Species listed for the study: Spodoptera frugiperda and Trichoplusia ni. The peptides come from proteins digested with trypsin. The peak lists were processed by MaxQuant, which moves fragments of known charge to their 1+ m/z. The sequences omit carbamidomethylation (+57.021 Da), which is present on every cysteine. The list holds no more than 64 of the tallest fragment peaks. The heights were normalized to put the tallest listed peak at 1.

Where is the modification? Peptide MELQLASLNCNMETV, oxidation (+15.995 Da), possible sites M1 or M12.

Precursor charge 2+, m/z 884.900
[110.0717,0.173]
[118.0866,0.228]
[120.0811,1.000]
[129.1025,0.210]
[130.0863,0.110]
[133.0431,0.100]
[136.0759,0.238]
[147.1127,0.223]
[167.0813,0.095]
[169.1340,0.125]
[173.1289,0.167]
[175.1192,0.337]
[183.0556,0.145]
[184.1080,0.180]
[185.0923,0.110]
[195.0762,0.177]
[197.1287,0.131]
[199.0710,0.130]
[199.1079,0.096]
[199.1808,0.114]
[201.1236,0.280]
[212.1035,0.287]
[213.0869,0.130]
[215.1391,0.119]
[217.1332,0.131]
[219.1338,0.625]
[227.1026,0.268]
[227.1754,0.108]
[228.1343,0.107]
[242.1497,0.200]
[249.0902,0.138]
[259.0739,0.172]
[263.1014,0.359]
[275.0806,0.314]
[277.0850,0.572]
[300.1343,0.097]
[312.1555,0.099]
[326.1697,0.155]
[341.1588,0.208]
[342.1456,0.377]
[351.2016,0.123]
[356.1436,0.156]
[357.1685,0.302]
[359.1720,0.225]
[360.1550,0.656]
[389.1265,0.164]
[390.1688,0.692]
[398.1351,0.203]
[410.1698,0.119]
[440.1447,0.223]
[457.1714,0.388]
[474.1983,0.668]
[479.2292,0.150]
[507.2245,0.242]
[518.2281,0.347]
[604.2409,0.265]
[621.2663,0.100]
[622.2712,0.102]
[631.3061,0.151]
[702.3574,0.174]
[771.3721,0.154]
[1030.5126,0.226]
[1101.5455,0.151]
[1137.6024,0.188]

Looking at b2 at 277.0850, b3 at 390.1688 and b4 at 518.2281, the match is with M1, not with M12. It is on M1, making the peptide M[+15.9949]ELQLASLNCNMETV.

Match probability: 99%
Annotated peaks: 118.0866 = y1; 219.1338 = y2; 277.0850 = b2; 390.1688 = b3; 518.2281 = b4; 631.3061 = b5; 201.1236 = y2-H2O; 213.0869 = b2-CH4SO; 259.0739 = b2-H2O; 326.1697 = b3-CH4SO; 771.3721 = b7-H2O; 249.0902 = a2; 389.1265 = int. NCN; 133.0431 = imm C(cam)